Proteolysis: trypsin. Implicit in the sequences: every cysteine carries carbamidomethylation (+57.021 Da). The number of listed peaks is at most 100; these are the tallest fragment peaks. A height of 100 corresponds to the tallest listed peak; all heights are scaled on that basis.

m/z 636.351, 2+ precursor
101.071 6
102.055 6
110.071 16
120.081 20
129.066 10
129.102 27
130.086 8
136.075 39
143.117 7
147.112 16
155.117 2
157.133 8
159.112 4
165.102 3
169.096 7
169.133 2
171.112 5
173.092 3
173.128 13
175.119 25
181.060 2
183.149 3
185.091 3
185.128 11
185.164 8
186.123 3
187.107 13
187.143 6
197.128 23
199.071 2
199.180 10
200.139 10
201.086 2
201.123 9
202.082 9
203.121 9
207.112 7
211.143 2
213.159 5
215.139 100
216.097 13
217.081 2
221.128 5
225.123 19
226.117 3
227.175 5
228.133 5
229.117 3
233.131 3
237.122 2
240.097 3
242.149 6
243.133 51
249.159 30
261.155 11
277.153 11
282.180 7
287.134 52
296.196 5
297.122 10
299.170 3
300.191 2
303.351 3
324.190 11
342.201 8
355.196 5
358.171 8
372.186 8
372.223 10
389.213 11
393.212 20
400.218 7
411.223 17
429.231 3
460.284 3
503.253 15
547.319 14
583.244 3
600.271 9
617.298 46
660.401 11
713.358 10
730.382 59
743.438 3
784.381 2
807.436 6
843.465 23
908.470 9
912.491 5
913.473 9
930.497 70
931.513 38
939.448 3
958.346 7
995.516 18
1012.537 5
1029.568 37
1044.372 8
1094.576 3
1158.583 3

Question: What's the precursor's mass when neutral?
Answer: (m/z − 1.00728) × 2 = 1270.687 Da.

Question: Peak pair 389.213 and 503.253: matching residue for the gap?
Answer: Gap 114.040: asparagine (N), residue mass 114.043.

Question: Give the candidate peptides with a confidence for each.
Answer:
  EIVSLLNNQGGK (99%)

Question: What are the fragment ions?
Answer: 101.071 [imm. Q], 102.055 [a1], 129.102 [y1-H2O], 130.086 [y1-NH3], 147.112 [y1], 173.128 [internal-SL-CO], 185.164 [internal-IV-CO], 186.123 [y2-H2O], 187.107 [y2-NH3], 199.180 [internal-LL-CO], 200.139 [internal-LN-CO], 201.123 [internal-SL], 213.159 [internal-IV], 215.139 [a2], 225.123 [b2-H2O], 227.175 [internal-LL], 228.133 [internal-LN], 243.133 [b2], 261.155 [y3], 282.180 [internal-IVS-H2O], 300.191 [internal-IVS], 324.190 [b3-H2O], 342.201 [b3], 372.186 [y4-NH3], 389.213 [y4], 411.223 [b4-H2O], 429.231 [b4], 503.253 [y5], 600.271 [y6-NH3], 617.298 [y6], 713.358 [y7-NH3], 730.382 [y7], 843.465 [y8], 912.491 [y9-H2O], 913.473 [y9-NH3], 930.497 [y9], 1012.537 [y10-NH3], 1029.568 [y10]

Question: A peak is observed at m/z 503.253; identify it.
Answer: Identity of m/z 503.253: y5 - the last 5 residues (NQGGK), charge 1+.

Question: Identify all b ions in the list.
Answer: b2, b3 and b4.

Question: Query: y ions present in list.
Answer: y1, y3, y4, y5, y6, y7, y8, y9 and y10.